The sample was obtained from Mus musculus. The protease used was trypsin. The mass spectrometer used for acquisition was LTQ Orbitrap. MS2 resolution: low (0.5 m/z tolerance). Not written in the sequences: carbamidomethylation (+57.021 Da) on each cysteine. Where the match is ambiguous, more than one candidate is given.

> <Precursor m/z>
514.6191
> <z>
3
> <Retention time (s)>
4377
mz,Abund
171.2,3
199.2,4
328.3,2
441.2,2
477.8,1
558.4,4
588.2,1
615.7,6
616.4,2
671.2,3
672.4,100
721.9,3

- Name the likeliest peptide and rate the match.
  VVLDDK(+6.02)DYFLFR(+6.02)
Certainty: firm, 99%

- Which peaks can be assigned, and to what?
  {"441.2": "y3 +LFR(+6.02)", "558.4": "y8^2", "615.7": "y9^2 +D", "672.4": "y10^2 +L", "721.9": "y11^2 +V", "199.2": "b2 +VV", "171.2": "a2"}

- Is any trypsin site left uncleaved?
  Zero missed sites.